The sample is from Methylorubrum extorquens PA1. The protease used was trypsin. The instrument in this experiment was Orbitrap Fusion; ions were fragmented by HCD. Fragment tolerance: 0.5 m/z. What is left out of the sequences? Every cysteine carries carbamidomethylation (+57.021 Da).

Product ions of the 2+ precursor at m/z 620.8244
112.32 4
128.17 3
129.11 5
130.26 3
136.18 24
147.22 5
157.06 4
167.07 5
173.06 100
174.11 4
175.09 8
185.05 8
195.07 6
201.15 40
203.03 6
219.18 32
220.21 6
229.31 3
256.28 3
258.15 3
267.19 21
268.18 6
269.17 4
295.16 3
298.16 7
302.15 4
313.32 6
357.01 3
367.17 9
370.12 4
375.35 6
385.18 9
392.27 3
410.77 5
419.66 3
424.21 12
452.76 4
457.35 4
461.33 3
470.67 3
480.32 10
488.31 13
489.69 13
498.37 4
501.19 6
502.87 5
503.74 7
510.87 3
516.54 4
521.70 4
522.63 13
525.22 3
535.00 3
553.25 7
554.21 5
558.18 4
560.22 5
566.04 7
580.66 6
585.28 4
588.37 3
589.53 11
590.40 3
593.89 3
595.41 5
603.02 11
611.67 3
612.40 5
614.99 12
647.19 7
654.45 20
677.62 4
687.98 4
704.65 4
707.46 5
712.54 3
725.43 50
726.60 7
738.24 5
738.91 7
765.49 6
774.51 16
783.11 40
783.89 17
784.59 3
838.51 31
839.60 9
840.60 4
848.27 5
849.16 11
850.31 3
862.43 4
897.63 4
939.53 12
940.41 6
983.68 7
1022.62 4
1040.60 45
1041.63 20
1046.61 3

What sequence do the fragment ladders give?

Neutral mass 1239.634 Da (precursor m/z 620.8244, 2+).

Series: y; read from: C-terminus; start: water plus a proton (19.018):
y1 147.22: +128.20 = K/Q
y3 367.17: +219.95 = a gap, perhaps G + Y
y4 424.21: +57.04 = G
y5 553.25: +129.04 = E
y6 654.45: +101.20 = T
y7 725.43: +70.98 = A
y8 838.51: +113.08 = L/I
y9 939.53: +101.02 = T
y10 1040.60: +101.07 = T
Between the last y ion and the whole peptide (MH+): 200.04 = a gap, perhaps A + E, or L/I + S, or T + V

b series from the N-terminal end, starting value H+ (1.007):
b2 201.15: +200.14 = a gap, perhaps A + E, or L/I + S, or T + V
b3 302.15: +101.00 = T

So far the sequence reads [200.14 Da]TTLATEG[219.95 Da](K/Q), with masses in place of the unread parts. Any L could be I.

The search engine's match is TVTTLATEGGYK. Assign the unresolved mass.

The gap of 200.14 is TV, calculated 200.116.
The gap of 219.95 is GY, calculated 220.085.
Its calculated mass is 1239.635 Da, and the precursor gives 1239.634.

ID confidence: firm, 99%
Interpreted peaks: Y immonium at 136.18; y1 at 147.22; a2 at 173.06; b2 at 201.15; b3 at 302.15; y3 at 367.17; a4 at 375.35; b4-H2O at 385.18; y4 at 424.21; a5 at 488.31; b5-H2O at 498.37; y5 at 553.25; y6 at 654.45; y7-H2O at 707.46; y7 at 725.43; y7 13C at 726.60; y8 at 838.51; y8 13C at 839.60; y9 at 939.53; y9 13C at 940.41; y10-H2O at 1022.62; y10 at 1040.60; y10 13C at 1041.63